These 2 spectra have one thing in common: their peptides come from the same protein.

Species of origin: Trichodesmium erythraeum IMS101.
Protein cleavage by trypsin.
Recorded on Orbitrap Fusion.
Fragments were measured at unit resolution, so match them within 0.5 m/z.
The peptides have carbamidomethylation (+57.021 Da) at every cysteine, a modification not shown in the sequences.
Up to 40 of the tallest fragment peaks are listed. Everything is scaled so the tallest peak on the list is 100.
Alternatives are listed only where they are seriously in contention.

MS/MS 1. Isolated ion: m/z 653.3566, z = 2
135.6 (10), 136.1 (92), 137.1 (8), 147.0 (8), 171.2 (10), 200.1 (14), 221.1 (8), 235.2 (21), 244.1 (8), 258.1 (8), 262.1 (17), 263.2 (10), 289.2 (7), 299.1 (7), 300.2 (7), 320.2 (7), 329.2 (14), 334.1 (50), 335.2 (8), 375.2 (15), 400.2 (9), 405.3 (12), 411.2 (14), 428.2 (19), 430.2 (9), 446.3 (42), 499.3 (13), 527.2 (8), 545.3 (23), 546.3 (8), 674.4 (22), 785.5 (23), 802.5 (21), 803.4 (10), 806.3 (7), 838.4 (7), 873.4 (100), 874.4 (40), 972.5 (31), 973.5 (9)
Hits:
* LGYVAQEVALDK - almost certain, 99%
Labelled peaks: 136.1 = immonium Y; 147.0 = y1; 171.2 = b2; 244.1 = y2-18; 262.1 = y2; 334.1 = b3; 375.2 = y3; 405.3 = a4; 428.2 = y4-18 or y8-18^2+; 446.3 = y4; 527.2 = y5-18; 545.3 = y5; 546.3 = y5 isotope; 674.4 = y6; 785.5 = y7-17; 802.5 = y7; 803.4 = y7 isotope; 873.4 = y8; 874.4 = y8 isotope; 972.5 = y9; 973.5 = y9 isotope

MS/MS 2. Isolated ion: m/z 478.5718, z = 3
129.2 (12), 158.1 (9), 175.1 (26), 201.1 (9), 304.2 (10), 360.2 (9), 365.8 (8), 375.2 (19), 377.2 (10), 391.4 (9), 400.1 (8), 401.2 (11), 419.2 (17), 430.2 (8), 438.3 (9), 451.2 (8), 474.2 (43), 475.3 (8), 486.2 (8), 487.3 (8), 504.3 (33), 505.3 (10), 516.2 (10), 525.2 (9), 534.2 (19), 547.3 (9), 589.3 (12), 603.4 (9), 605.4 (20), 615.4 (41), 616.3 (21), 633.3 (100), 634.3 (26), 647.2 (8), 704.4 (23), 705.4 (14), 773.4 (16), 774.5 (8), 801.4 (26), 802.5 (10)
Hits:
* IREFSPAEEAER - almost certain, 99%
Labelled peaks: 158.1 = y1-17; 175.1 = y1; 304.2 = y2; 365.8 = b6^2+; 375.2 = y3; 401.2 = y7^2+ or b7^2+; 486.2 = y4-18; 504.3 = y4; 505.3 = y4 isotope; 605.4 = a5; 615.4 = b5-18 or y5-18; 633.3 = y5 or b5; 704.4 = y6; 801.4 = y7 or b7

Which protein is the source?
Daunorubicin resistance ABC transporter ATPase subunit (Tery_4160, Q10X58).

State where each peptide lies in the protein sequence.
LGYVAQEVALDK (79-90), IREFSPAEEAER (235-246).

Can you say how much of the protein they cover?
Out of 339 residues, 24; that is 7%.